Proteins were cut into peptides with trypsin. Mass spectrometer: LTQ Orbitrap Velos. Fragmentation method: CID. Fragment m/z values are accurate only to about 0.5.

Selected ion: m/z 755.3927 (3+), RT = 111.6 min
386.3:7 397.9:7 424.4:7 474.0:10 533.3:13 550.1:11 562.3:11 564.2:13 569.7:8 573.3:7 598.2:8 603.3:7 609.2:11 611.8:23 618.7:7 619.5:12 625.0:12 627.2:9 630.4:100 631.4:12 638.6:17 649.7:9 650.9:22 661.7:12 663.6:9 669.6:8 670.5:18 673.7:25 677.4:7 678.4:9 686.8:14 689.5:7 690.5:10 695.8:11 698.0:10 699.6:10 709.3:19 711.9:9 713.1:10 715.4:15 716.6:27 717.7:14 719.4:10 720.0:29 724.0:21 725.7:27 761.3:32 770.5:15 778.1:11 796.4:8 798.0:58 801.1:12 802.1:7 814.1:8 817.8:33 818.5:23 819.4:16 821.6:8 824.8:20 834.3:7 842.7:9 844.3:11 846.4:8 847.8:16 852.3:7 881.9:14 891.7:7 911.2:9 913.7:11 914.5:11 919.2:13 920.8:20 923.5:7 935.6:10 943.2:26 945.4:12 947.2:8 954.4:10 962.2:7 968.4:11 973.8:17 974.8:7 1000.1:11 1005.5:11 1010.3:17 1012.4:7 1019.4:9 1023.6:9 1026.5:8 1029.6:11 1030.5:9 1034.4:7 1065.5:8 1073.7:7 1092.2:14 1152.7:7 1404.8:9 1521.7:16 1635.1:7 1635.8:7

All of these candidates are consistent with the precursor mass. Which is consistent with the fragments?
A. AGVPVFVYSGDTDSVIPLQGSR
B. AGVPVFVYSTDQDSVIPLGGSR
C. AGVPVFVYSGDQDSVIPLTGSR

C: AGVPVFVYSGDQDSVIPLTGSR. b and y ions matched in the spectrum: 9 for A, 9 for B and 13 for C.

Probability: 99%
Fragment ions: 424.4 is b5 | 533.3 is y5 | 630.4 is y6 | 631.4 is y6 iso1 | 670.5 is b7 | 711.9 is b14++ | 716.6 is y14++ | 761.3 is b15++ | 798.0 is y15++ | 817.8 is b16++ | 842.7 is y8 | 847.8 is y16++ | 973.8 is b19++ | 1019.4 is y19++ | 1026.5 is y10-H2O | 1521.7 is b15 | 1635.1 is b16